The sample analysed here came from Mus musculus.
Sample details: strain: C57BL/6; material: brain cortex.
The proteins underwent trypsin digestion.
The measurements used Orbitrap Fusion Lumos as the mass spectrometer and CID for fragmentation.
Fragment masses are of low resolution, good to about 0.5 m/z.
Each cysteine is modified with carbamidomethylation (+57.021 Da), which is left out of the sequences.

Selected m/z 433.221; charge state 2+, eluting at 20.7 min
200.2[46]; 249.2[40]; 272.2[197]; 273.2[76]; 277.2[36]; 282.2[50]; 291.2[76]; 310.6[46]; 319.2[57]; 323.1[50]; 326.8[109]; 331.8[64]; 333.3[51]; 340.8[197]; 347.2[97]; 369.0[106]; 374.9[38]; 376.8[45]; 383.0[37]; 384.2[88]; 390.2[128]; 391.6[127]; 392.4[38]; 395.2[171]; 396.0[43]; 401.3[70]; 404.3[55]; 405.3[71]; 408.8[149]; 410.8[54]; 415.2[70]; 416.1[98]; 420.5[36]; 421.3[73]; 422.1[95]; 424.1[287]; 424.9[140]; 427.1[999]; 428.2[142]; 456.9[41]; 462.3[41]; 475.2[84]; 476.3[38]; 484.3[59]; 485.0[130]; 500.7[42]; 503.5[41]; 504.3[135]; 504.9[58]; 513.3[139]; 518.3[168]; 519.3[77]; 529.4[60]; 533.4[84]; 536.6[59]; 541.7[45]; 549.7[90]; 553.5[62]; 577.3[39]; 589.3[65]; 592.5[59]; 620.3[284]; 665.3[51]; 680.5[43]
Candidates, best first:
* GAAFGAGSAR picked at isotope +1 (0.80)
* EM(ox)LETVK (0.15)
Neutral mass: 864.427 Da (M+1 peak)
Labelled peaks under the best match:
* 200.2 = b3
* 319.2 = a4
* 347.2 = b4
* 369.0 = y8^2+
* 390.2 = y4
* 475.2 = b6
* 518.3 = y6
* 519.3 = y6 iso1
* 665.3 = y7